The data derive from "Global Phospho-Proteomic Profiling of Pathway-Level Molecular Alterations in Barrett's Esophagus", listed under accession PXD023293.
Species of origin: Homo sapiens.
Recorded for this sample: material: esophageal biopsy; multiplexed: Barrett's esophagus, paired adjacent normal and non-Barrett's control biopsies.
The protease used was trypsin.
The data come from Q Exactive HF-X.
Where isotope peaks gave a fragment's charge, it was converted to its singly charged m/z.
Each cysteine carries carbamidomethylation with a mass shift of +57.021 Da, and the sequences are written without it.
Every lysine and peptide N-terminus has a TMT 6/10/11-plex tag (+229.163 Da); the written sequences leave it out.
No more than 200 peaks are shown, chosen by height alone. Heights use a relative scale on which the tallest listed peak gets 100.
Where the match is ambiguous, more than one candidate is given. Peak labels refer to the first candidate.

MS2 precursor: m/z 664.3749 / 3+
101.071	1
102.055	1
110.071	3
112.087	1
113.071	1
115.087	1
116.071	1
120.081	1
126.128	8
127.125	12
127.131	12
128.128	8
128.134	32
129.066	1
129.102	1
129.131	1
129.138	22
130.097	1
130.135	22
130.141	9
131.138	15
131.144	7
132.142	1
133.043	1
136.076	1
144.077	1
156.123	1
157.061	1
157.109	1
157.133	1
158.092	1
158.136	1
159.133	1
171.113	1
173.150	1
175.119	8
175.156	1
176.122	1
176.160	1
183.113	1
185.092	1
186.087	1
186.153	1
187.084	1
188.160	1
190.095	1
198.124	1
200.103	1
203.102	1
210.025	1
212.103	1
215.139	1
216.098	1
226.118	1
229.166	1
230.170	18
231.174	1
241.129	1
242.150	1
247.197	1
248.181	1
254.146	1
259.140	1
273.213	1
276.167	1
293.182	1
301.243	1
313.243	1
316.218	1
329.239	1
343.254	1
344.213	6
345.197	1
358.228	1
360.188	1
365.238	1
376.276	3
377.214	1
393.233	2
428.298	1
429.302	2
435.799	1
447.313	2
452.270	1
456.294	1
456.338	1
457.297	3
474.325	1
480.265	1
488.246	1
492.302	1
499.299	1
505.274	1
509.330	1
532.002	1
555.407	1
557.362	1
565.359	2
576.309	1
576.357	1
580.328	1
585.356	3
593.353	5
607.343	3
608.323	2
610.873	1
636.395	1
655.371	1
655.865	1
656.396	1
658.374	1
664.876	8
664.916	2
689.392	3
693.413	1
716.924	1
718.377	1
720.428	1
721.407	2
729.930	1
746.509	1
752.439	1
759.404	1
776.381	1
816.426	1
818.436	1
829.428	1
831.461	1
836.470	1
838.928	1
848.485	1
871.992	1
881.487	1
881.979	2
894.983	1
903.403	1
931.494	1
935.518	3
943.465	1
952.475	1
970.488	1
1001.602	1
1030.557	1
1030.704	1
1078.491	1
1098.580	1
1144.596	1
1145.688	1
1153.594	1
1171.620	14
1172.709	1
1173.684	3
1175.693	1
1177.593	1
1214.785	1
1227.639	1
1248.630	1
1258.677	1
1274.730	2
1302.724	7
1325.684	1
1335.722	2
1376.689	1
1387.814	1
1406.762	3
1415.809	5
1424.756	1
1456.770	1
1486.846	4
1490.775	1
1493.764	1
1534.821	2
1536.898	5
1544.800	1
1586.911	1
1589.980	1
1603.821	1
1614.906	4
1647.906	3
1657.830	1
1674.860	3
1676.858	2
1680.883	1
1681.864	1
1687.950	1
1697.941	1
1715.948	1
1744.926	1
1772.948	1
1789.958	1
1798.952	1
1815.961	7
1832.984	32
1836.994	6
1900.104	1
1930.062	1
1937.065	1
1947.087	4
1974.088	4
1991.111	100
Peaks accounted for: 175.119 -> y_1, 276.167 -> y_2, 377.214 -> y_3, 505.274 -> y_4, 576.309 -> y_5, 689.392 -> y_6, 345.197 -> y_6²⁺, 818.436 -> y_7, 1175.693 -> y_8, 1335.722 -> y_9, 1406.762 -> y_10, 1534.821 -> y_11, 1647.906 -> y_12, 344.213 -> b_1, 457.297 -> b_2, 585.356 -> b_3, 656.396 -> b_4, 816.426 -> b_5, 1173.684 -> b_6, 1302.724 -> b_7, 1415.809 -> b_8, 1486.846 -> b_9, 1614.906 -> b_10, 1715.948 -> b_11, 157.109 -> y_1-H2O, 158.092 -> y_1-NH3, 259.140 -> y_2-NH3, 360.188 -> y_3-NH3, 488.246 -> y_4-NH3, 759.404 -> y_11-NH3²⁺, 1697.941 -> b_11-H2O, 316.218 -> a_1, 429.302 -> a_2, 557.362 -> a_3, 1145.688 -> a_6, 1274.730 -> a_7, 1387.814 -> a_8, 1586.911 -> a_10, 1687.950 -> a_11, 658.374 -> prec-H2O³⁺, 1991.111 -> prec, 718.377 -> int ACKE, 101.071 -> immonium Q, 102.055 -> immonium E, 112.087 -> immonium R-NH3, 133.043 -> immonium C(cam), 230.170 -> whole tag, 126.128 -> tag reporter, 127.125 -> tag reporter, 127.131 -> tag reporter, 128.128 -> tag reporter, 128.134 -> tag reporter, 129.131 -> tag reporter, 129.138 -> tag reporter, 130.135 -> tag reporter, 130.141 -> tag reporter, 131.138 -> tag reporter, 131.144 -> tag reporter, 132.142 -> tag reporter iso1, 176.122 -> y_1 iso1, 231.174 -> whole tag iso1
Leading candidate: NIQACKELAQTTR (0.99)
PTMs: only the fixed ones | Formula: C78[13C]8H149N23[15N]2O26S | Calculated monoisotopic mass: 1990.1035 Da | Error: -0.3 ppm | Backbone bonds with an ion: 12 of 12 | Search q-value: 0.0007 | Protein: T-complex protein 1 subunit theta (CCT8, P50990) | Protein positions: 32-44 | Measured neutral mass: 1990.103 Da | Order not shown by the fragments: none